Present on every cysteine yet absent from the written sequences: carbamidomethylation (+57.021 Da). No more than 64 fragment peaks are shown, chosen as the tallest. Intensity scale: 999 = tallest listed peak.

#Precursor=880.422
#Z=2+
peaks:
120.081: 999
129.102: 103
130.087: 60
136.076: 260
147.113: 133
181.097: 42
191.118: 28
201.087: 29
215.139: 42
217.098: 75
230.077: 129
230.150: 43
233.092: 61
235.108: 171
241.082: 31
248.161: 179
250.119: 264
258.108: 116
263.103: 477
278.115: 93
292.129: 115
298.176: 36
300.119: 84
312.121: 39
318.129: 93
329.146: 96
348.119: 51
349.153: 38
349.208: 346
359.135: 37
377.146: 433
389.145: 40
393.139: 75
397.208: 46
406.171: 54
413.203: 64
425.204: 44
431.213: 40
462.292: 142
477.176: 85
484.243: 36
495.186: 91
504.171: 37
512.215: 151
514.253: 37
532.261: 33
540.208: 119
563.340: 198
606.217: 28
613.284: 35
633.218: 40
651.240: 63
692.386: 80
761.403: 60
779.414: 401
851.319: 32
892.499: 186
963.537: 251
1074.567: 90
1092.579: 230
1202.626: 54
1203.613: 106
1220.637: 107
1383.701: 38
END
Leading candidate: FDNYQEAISETLTTK, 0.99
Molecular formula: C77H118N18O29
Theoretical neutral mass: 1758.8312 Da
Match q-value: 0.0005
Annotated peaks: y1 147.113 | y2 248.161 | y3 349.208 | y4 462.292 | y5 563.340 | y6 692.386 | y7 779.414 | y8 892.499 | y9 963.537 | y10 1092.579 | y11 1220.637 | y12 1383.701 | b2 263.103 | b3 377.146 | b4 540.208 | y1-H2O 129.102 | y1-NH3 130.087 | y2-H2O 230.150 | y7-H2O 761.403 | y10-H2O 1074.567 | y11-H2O 1202.626 | y11-NH3 1203.613 | b3-H2O 359.135 | b5-NH3 651.240 | b7-NH3 851.319 | a2 235.108 | a3 349.153 | a4 512.215 | int. EA 201.087 | int. TL 215.139 | int. DN 230.077 | int. NY-CO 250.119 | int. QE 258.108 | int. NY 278.115 | int. YQ 292.129 | int. SET-H2O 300.119 | int. SET 318.129 | int. QEA 329.146 | int. DNY 393.139 | int. NYQ 406.171 | int. ISET 431.213 | Imm-F 120.081 | Imm-Y 136.076

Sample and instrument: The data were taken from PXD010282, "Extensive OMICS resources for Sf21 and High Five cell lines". Species in the dataset: Spodoptera frugiperda and Trichoplusia ni. Sample details: strain: Sf21; material: cells; extract: tryptic peptides, high pH reversed-phase prefractionated; method: MaxQuant Andromeda peak list, HCD FTMS. Enzyme: trypsin. The software merged each recognised isotope cluster into one peak at charge 1.